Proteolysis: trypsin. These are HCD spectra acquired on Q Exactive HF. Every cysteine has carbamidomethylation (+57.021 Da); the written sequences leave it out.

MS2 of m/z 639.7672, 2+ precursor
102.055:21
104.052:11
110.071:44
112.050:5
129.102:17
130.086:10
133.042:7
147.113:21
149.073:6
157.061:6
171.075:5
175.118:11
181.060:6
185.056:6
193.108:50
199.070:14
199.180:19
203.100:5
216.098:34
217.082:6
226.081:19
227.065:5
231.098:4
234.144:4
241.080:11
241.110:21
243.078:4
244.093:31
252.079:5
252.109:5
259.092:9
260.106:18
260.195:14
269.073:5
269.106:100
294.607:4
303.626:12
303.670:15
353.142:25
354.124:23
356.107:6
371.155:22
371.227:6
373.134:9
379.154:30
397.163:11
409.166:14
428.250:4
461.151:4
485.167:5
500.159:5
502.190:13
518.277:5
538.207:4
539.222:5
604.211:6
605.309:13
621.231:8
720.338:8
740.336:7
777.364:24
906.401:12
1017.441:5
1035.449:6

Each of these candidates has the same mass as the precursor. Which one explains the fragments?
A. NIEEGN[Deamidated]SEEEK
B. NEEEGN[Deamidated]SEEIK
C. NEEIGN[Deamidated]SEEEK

Option B, NEEEGN[Deamidated]SEEIK.

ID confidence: near certain, 99%
Fragment matches: y1 = 147.113; y2 = 260.195; y4 = 518.277; y5 = 605.309; y6 = 720.338; y7 = 777.364; y8 = 906.401; y9 = 1035.449; b2 = 244.093; b3 = 373.134; y1-18 = 129.102; y1-17 = 130.086; y3-18 = 371.227; y9-18 = 1017.441; b2-18 = 226.081; b2-17 = 227.065; b3-17 = 356.107; a2 = 216.098; int N[Deamidated]SEE = 461.151; E immonium = 102.055